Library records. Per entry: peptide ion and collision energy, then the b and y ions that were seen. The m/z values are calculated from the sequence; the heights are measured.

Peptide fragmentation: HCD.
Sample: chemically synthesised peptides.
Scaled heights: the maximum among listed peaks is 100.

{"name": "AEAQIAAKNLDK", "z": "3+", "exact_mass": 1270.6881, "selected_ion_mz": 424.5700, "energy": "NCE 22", "ms2": [[147.11,2,"y1"],[201.09,19,"b2"],[262.14,1,"y2"],[272.12,1,"b3"],[309.18,1,"y5(2+)"],[344.70,1,"y6(2+)"],[380.22,3,"y7(2+)"],[400.18,1,"b4"],[436.76,5,"y8(2+)"],[489.27,1,"y4"],[500.79,5,"y9(2+)"],[513.27,1,"b5"],[536.31,100,"y10(2+)"],[600.83,25,"y11(2+)"],[617.36,1,"y5"],[688.40,3,"y6"],[759.44,5,"y7"],[872.52,5,"y8"]]}

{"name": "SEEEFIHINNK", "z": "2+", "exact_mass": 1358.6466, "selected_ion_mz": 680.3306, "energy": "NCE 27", "ms2": [[147.11,37,"y1"],[217.08,100,"b2"],[346.12,64,"b3"],[375.20,33,"y3"],[475.17,39,"b4"],[488.28,46,"y4"],[572.29,55,"y9(2+)"],[625.34,76,"y5"],[738.43,50,"y6"],[872.38,50,"b7"],[885.49,60,"y7"],[985.46,23,"b8"],[1014.54,40,"y8"],[1143.58,67,"y9"]]}

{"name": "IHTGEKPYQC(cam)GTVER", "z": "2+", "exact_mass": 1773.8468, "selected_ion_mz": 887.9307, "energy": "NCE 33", "ms2": [[175.12,13,"y1"],[251.15,52,"b2"],[352.20,18,"b3"],[538.26,14,"b5"],[666.36,11,"b6"],[762.86,41,"y13(2+)"],[831.39,36,"y14(2+)"],[849.39,9,"y7"],[1109.50,100,"y9"],[1237.60,18,"y10"],[1423.66,30,"y12"],[1524.71,37,"y13"]]}

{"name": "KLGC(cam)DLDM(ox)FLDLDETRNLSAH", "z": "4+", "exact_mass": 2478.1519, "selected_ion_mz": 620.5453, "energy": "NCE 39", "ms2": [[156.08,100,"y1"],[227.11,15,"y2"],[242.19,4,"b2"],[299.21,2,"b3"],[314.15,7,"y3"],[399.71,4,"y7(2+)"],[401.69,2,"b7(2+)"],[427.23,1,"y4"],[459.24,3,"b4"],[464.24,4,"y8(2+)"],[475.21,3,"b8(2+)"],[521.75,7,"y9(2+)"],[541.27,2,"y5"],[574.27,20,"b5"],[578.29,17,"y10(2+)"],[635.80,30,"y11(2+)"],[687.35,9,"b6"],[692.35,12,"y12(2+)"],[697.37,3,"y6"],[765.88,5,"y13(2+)"],[784.36,2,"y20(3+)"],[798.42,7,"y7"],[802.38,30,"b7"],[927.46,5,"y8"],[949.41,11,"b8"],[1042.49,10,"y9"],[1096.48,5,"b9"],[1155.58,3,"y10"],[1270.60,3,"y11"]]}

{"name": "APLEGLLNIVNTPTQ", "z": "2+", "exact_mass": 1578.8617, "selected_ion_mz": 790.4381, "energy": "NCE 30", "ms2": [[147.08,28,"y1"],[169.10,5,"b2"],[248.12,20,"y2"],[282.18,3,"b3"],[345.18,100,"y3"],[411.22,6,"b4"],[446.22,18,"y4"],[468.25,3,"b5"],[560.27,3,"y5"],[581.33,9,"b6"],[659.34,3,"y6"],[694.41,8,"b7"],[772.42,1,"y7"],[808.46,12,"b8"],[921.54,15,"b9"],[999.55,1,"y9"],[1020.61,8,"b10"],[1134.65,4,"b11"],[1235.70,5,"b12"]]}

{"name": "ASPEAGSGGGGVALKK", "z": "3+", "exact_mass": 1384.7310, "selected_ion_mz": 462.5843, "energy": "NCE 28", "ms2": [[147.11,10,"y1"],[159.08,22,"b2"],[230.17,2,"y4(2+)"],[275.21,5,"y2"],[279.70,2,"y5(2+)"],[308.21,3,"y6(2+)"],[336.72,7,"y7(2+)"],[365.23,4,"y8(2+)"],[385.17,2,"b4"],[388.29,4,"y3"],[393.75,3,"y9(2+)"],[437.26,4,"y10(2+)"],[459.33,16,"y4"],[465.77,11,"y11(2+)"],[501.29,23,"y12(2+)"],[565.81,16,"y13(2+)"],[614.34,100,"y14(2+)"],[657.85,3,"y15(2+)"],[786.48,4,"y9"],[930.54,4,"y11"],[1001.57,4,"y12"]]}

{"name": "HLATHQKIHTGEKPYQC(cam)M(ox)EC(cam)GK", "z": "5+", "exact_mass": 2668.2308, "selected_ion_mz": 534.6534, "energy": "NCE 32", "ms2": [[147.11,21,"y1"],[204.13,45,"y2"],[251.15,100,"b2"],[280.65,36,"b5(2+)"],[322.19,20,"b3"],[344.68,40,"b6(2+)"],[356.20,96,"b9(3+)"],[364.16,56,"y3"],[389.88,41,"b10(3+)"],[400.64,20,"y6(2+)"],[408.73,24,"b7(2+)"],[408.89,10,"b11(3+)"],[423.24,44,"b4"],[451.91,32,"b12(3+)"],[465.27,24,"b8(2+)"],[493.21,44,"y4"],[494.60,24,"b13(3+)"],[533.80,55,"b9(2+)"],[560.29,26,"b5"],[594.73,15,"y9(2+)"],[624.00,17,"b16(3+)"],[640.24,33,"y5"],[751.81,40,"y12(2+)"],[769.36,16,"b19(3+)"],[800.27,68,"y6"],[870.86,11,"y14(2+)"],[928.33,12,"y7"],[1188.45,25,"y9"]]}

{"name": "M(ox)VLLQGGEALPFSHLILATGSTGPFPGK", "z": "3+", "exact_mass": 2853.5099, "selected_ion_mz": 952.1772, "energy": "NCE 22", "ms2": [[147.11,4,"y1"],[204.13,4,"y2"],[247.11,35,"b2"],[301.19,23,"y3"],[360.20,62,"b3"],[473.28,31,"b4"],[601.34,35,"b5"],[602.33,15,"y6"],[658.36,6,"b6"],[790.41,3,"y8"],[805.42,12,"b15(2+)"],[847.43,17,"y9"],[861.97,25,"b16(2+)"],[913.99,33,"y18(2+)"],[915.46,11,"b9"],[918.51,8,"b17(2+)"],[948.48,16,"y10"],[954.03,11,"b18(2+)"],[970.54,9,"y19(2+)"],[1006.05,13,"y20(2+)"],[1019.52,13,"y11"],[1028.54,17,"b10"],[1070.58,6,"y21(2+)"],[1099.09,11,"y22(2+)"],[1127.60,100,"y23(2+)"],[1132.60,10,"y12"],[1191.63,41,"y24(2+)"],[1245.68,5,"y13"],[1248.17,28,"y25(2+)"],[1277.67,9,"b25(2+)"],[1304.71,24,"y26(2+)"]]}

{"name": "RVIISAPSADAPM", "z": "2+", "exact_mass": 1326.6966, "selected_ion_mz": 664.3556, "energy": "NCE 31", "ms2": [[150.06,2,"y1"],[247.11,100,"y2"],[256.18,1,"b2"],[318.15,4,"y3"],[320.71,1,"b6(2+)"],[369.26,2,"b3"],[412.75,1,"b8(2+)"],[433.18,1,"y4"],[448.27,1,"b9(2+)"],[482.34,4,"b4"],[504.21,1,"y5"],[505.79,1,"b10(2+)"],[541.30,1,"b11(2+)"],[569.38,2,"b5"],[589.83,1,"b12(2+)"],[640.41,15,"b6"],[688.30,2,"y7"],[737.47,1,"b7"],[824.50,1,"b8"],[846.37,1,"y9"],[895.54,2,"b9"],[1010.56,24,"b10"],[1081.60,35,"b11"]]}

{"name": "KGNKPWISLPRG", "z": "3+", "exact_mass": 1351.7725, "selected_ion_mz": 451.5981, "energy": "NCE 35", "ms2": [[165.10,1,"y3(2+)"],[186.12,1,"b2"],[221.64,1,"y4(2+)"],[232.14,1,"y2"],[263.16,1,"b5(2+)"],[265.16,1,"y5(2+)"],[300.17,5,"b3"],[321.70,1,"y6(2+)"],[329.19,24,"y3"],[356.20,4,"b6(2+)"],[412.74,2,"b7(2+)"],[414.74,1,"y7(2+)"],[428.26,8,"b4"],[442.28,12,"y4"],[456.26,1,"b8(2+)"],[463.27,6,"y8(2+)"],[512.80,1,"b9(2+)"],[525.31,2,"b5"],[527.31,5,"y9(2+)"],[529.31,100,"y5"],[584.34,1,"y10(2+)"],[612.85,9,"y11(2+)"],[642.39,30,"y6"],[711.39,4,"b6"],[824.48,1,"b7"],[828.47,8,"y7"],[911.51,1,"b8"],[925.53,21,"y8"]]}

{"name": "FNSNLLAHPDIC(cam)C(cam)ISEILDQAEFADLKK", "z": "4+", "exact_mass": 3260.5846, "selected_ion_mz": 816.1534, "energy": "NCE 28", "ms2": [[147.11,22,"y1"],[262.12,83,"b2"],[275.21,18,"y2"],[349.15,16,"b3"],[388.29,32,"y3"],[463.19,7,"b4"],[503.32,23,"y4"],[525.28,19,"y9(2+)"],[574.36,28,"y5"],[576.28,16,"b5"],[582.80,20,"y10(2+)"],[639.34,18,"y11(2+)"],[691.83,7,"b12(2+)"],[721.42,35,"y6"],[771.85,11,"b13(2+)"],[789.05,8,"y20(3+)"],[803.92,18,"y14(2+)"],[850.47,53,"y7"],[858.42,9,"y22(3+)"],[921.50,67,"y8"],[933.81,11,"y24(3+)"],[940.48,10,"y16(2+)"],[1000.83,47,"y26(3+)"],[1038.85,12,"y27(3+)"],[1039.17,15,"b27(3+)"],[1049.56,33,"y9"],[1164.59,100,"y10"],[1183.07,36,"y20(2+)"],[1251.60,10,"y21(2+)"],[1277.67,70,"y11"],[1390.76,12,"y12"],[1519.80,8,"y13"],[1606.83,13,"y14"]]}

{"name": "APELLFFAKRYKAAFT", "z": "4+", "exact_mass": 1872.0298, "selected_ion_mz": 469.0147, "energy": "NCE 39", "ms2": [[120.07,100,"y1"],[169.10,27,"b2"],[298.14,34,"b3"],[352.54,7,"y9(3+)"],[401.56,4,"y10(3+)"],[411.22,20,"b4"],[492.78,7,"y8(2+)"],[524.31,7,"b5"],[528.30,74,"y9(2+)"],[601.84,52,"y10(2+)"],[675.37,20,"y11(2+)"],[731.91,4,"y12(2+)"],[856.47,5,"y7"],[984.56,8,"y8"],[1055.60,31,"y9"],[1202.67,18,"y10"],[1349.74,4,"y11"]]}

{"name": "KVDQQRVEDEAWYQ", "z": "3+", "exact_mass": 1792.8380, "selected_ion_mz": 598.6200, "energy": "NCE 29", "ms2": [[147.08,100,"y1"],[228.17,1,"b2"],[310.14,43,"y2"],[343.20,3,"b3"],[492.27,2,"b8(2+)"],[496.22,2,"y3"],[549.78,10,"b9(2+)"],[599.31,5,"b5"],[614.30,14,"b10(2+)"],[649.82,63,"b11(2+)"],[742.86,59,"b12(2+)"],[755.42,1,"b6"],[824.39,21,"b13(2+)"],[854.48,1,"b7"],[983.53,1,"b8"],[1098.55,2,"b9"],[1227.60,1,"b10"],[1298.63,8,"b11"],[1484.71,1,"b12"]]}

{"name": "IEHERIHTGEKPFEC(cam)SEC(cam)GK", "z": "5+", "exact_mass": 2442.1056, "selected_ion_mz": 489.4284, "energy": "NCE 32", "ms2": [[147.11,27,"y1"],[182.59,6,"y3(2+)"],[204.13,43,"y2"],[243.13,13,"b2"],[333.17,3,"b5(2+)"],[364.16,100,"y3"],[370.64,5,"y6(2+)"],[380.19,5,"b3"],[458.24,15,"b7(2+)"],[493.21,36,"y4"],[508.77,5,"b8(2+)"],[525.61,10,"b13(3+)"],[537.28,7,"b9(2+)"],[557.22,5,"y9(2+)"],[568.62,25,"b14(3+)"],[580.24,40,"y5"],[601.80,28,"b10(2+)"],[621.97,12,"b15(3+)"],[645.63,5,"y16(3+)"],[650.98,8,"b16(3+)"],[665.34,9,"b5"],[665.85,12,"b11(2+)"],[688.65,8,"y17(3+)"],[740.27,19,"y6"],[778.42,8,"b6"],[869.31,8,"y7"],[1113.43,4,"y9"]]}